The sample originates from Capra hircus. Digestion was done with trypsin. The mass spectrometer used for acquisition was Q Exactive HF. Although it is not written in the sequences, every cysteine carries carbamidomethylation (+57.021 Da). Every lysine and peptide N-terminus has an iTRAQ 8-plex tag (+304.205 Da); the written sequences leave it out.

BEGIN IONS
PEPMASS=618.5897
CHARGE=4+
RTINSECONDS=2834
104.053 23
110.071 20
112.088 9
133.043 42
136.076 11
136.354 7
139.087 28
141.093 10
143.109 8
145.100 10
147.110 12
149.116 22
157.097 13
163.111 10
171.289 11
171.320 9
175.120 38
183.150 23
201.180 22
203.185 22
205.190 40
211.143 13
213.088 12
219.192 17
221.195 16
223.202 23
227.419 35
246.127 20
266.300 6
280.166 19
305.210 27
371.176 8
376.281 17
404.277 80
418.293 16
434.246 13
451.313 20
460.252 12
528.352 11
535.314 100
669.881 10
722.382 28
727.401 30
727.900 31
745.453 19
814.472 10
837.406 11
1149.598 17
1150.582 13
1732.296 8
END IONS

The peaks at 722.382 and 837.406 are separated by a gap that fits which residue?
Gap: 115.024 | Match: aspartate (D) | Residue mass: 115.027

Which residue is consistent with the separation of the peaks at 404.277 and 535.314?
Gap: 131.037 | Match: methionine (M) | Residue mass: 131.040

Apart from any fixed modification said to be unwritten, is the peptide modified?
Nope.

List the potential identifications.
VMPICLPSKDYVAVDR [almost certain, 99%]

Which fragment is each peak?
y1 175.120, y4 460.252, y5++ 280.166, y6 722.382, y7 837.406, y10++ 727.401, b1 404.277, b2 535.314, b4 745.453, y9-H2O++ 669.881, a1 376.281, internal PIC 371.176, immonium M 104.053, immonium R-NH3 112.088, immonium C(cam) 133.043, immonium Y 136.076, tag ion 305.210, y10++ isotope 727.900